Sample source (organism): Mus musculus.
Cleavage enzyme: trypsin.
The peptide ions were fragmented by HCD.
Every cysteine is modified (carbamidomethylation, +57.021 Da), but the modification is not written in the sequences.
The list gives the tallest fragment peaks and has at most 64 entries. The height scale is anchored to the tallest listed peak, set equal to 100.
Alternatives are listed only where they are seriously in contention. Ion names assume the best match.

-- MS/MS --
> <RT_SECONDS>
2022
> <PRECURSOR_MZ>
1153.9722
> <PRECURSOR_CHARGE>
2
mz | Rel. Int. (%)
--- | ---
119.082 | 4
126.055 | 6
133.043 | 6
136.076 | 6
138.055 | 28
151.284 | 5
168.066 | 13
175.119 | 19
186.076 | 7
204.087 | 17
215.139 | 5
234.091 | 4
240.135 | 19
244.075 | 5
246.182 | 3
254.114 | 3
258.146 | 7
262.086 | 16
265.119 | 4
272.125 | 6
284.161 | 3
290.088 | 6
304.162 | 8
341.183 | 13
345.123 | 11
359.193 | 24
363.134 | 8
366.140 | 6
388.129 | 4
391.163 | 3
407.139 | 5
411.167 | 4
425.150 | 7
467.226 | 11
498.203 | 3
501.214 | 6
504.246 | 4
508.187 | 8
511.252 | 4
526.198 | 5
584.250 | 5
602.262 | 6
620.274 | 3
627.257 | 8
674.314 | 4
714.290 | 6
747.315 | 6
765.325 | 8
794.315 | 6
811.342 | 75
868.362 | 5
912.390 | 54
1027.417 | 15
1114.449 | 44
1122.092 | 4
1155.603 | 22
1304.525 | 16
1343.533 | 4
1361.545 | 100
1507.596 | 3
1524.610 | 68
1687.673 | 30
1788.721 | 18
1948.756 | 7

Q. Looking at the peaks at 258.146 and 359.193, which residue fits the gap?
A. They sit 101.047 apart, and that matches threonine (T) (residue mass 101.048).

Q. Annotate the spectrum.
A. 133.043: imm C(cam) | 136.076: imm Y | 175.119: y1 | 215.139: internal IT | 234.091: internal TC-28 | 240.135: b3-18 | 244.075: internal TC-18 | 258.146: b3 | 262.086: internal TC | 265.119: internal TY | 304.162: y2 | 341.183: b4-18 | 345.123: internal PSC | 359.193: b4 | 363.134: internal TCT | 407.139: internal CTY-18 | 411.167: internal YGW[+3.9949] | 425.150: internal CTY | 467.226: y3 | 498.203: internal YGW[+3.9949]S | 501.214: b5-18 | 508.187: internal PSCY | 526.198: internal TCTY | 602.262: b6-18 | 620.274: b6 | 627.257: y4 | 714.290: y5 | 765.325: b7-18 | 794.315: y6-17 | 811.342: y6 | 912.390: y7 | 1027.417: y8 | 1114.449: y9 | 1304.525: y10 | 1343.533: y11-18 | 1361.545: y11 | 1507.596: y12-17 | 1524.610: y12 | 1687.673: y13 | 1788.721: y14 | 1948.756: y15

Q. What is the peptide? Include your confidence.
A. GSITCTYYGW[+3.9949]SDTPSCYER
Confidence: 90%
Competing matches: -

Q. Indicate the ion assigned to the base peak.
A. m/z 1361.545 is assigned as y11, that is, the last 11 residues (GWSDTPSCYER), charge 1+.